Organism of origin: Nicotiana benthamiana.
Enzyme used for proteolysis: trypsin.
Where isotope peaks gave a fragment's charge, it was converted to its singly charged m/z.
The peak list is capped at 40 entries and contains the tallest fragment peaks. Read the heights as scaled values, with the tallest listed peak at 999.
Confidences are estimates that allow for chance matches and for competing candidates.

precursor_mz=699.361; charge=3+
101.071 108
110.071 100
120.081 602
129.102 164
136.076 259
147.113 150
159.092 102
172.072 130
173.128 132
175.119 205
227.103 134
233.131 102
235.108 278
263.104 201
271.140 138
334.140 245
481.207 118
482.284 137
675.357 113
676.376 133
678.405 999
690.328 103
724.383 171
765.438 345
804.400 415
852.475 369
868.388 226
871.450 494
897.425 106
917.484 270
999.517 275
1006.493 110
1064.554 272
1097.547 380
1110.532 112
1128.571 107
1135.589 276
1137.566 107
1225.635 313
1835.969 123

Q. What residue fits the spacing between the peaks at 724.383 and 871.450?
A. The residue mass of phenylalanine (F) is 147.068, which matches the gap of 147.067.

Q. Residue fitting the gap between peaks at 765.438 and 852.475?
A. A difference of 87.037 is observed; it matches serine (S), residue mass 87.032.

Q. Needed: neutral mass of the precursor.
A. 2095.061 Da, obtained as 3 × (m/z − 1.00728).

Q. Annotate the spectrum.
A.
y1 +R 175.12
y4 +GHL 482.28
y6 +PV 678.41
y7 +S 765.44
y8 +S 852.48
y11 +PEF 1225.64
y16 1835.97
b6 724.38
b7 +F 871.45
b9 +PE 1097.55
a2 233.13
PE internal 227.10
FS internal 235.11
Imm-Q 101.07
Imm-H 110.07
Imm-F 120.08

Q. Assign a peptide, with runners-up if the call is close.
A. M(ox)LVQHVFPEFSSPVGHLR
Conf.: 99%
Not ruled out: -

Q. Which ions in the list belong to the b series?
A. b6, b7 and b9.

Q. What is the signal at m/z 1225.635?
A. That's y11 at m/z 1225.635, in other words the last 11 residues (PEFSSPVGHLR), charge 1+.

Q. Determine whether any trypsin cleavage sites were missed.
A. None.

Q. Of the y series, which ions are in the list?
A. y1, y4, y6, y7, y8, y11 and y16.